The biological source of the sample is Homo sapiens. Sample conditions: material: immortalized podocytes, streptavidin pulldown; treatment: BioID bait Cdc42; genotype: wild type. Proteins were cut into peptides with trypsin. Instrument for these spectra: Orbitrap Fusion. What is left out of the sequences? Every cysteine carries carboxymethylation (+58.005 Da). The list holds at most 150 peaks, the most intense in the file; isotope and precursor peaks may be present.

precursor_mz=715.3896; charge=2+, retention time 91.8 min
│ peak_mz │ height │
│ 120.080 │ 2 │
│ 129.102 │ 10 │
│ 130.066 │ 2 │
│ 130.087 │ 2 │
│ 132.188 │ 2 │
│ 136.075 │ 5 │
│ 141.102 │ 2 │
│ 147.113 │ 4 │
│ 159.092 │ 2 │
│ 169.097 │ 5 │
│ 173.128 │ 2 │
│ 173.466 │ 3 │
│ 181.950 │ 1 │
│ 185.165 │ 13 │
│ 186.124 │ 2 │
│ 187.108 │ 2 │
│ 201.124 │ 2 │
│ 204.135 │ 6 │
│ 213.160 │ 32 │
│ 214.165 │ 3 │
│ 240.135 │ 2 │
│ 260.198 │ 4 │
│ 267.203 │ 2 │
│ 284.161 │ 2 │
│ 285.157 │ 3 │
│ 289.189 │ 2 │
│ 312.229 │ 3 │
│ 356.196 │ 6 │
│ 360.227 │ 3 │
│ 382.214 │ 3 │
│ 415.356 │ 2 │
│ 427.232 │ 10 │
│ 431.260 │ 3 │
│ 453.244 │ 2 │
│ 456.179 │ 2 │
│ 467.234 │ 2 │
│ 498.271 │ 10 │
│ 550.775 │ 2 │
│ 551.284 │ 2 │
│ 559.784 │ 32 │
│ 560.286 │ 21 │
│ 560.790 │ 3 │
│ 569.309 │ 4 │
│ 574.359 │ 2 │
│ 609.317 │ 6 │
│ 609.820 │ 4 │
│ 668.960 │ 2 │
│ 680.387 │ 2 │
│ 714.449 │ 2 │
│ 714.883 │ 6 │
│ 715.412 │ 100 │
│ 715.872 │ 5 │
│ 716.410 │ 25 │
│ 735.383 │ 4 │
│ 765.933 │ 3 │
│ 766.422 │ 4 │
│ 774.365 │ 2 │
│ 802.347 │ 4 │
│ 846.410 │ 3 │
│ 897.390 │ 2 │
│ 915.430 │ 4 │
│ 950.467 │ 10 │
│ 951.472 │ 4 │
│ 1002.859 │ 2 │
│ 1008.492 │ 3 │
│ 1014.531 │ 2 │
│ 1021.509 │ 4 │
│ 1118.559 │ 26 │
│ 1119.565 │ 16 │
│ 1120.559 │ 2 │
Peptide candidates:
1) LVVPASQCGSLIGK - high
Monoisotopic mass: 1428.7647 Da
Error: -0.0 ppm
Backbone bonds with an ion: 8 of 13
Precursor neutral mass: 1428.765 Da
Ions assigned: [(129.10, "y(1)-H2O"), (130.09, "y(1)-NH3"), (141.10, "int PA-CO"), (147.11, "y(1)"), (169.10, "int PA"), (173.13, "int SL-CO"), (185.17, "a(2)"), (186.12, "y(2)-H2O"), (187.11, "y(2)-NH3"), (201.12, "int SL"), (204.14, "y(2)"), (213.16, "b(2)"), (214.17, "b(2) isotope"), (312.23, "b(3)"), (550.78, "y(11)-H2O 2+"), (559.78, "y(11) 2+"), (560.29, "y(11) 2+ isotope"), (560.79, "y(11) 2+ 2nd isotope"), (574.36, "y(6)"), (609.32, "y(12) 2+"), (609.82, "y(12) 2+ isotope"), (735.38, "y(7)"), (846.41, "y(8)-NH3"), (950.47, "y(9)"), (951.47, "y(9) isotope"), (1021.51, "y(10)"), (1118.56, "y(11)"), (1119.57, "y(11) isotope"), (1120.56, "y(11) 2nd isotope")]